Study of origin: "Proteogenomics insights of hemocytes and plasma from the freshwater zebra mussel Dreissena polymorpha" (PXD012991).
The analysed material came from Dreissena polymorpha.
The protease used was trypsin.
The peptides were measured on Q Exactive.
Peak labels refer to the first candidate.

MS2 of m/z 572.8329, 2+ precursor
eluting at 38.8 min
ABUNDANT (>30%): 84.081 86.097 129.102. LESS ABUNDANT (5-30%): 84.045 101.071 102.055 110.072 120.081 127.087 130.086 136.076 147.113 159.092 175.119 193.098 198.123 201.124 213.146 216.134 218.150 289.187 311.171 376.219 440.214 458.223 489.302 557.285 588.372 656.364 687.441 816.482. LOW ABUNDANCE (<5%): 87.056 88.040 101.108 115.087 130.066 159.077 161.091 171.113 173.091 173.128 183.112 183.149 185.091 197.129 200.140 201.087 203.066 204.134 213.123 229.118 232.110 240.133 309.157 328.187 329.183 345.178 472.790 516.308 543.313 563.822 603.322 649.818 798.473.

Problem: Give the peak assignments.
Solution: 84.05 = Imm-E-H2O, 84.08 = Imm-K-NH3, 86.10 = Imm-L/I, 101.11 = Imm-K, 102.06 = Imm-E, 129.10 = y1-H2O, 130.09 = y1-NH3, 147.11 = y1, 159.08 = internal SA, 173.09 = a2, 198.12 = internal SK-H2O, 200.14 = y2-H2O, 201.09 = b2, 201.12 = y2-NH3, 216.13 = internal SK, 218.15 = y2, 229.12 = internal EV, 289.19 = y3, 311.17 = b3-H2O, 328.19 = internal EVV, 329.18 = b3, 345.18 = internal SKE, 376.22 = y4, 440.21 = b4-H2O, 458.22 = b4, 472.79 = y9++, 489.30 = y5, 516.31 = y10++, 563.82 = precursor-H2O++, 588.37 = y6, 656.36 = b6, 687.44 = y7, 798.47 = y8-H2O, 816.48 = y8

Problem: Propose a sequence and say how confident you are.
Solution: (ac)-ASKEVVLSAAK (almost certain, 99%)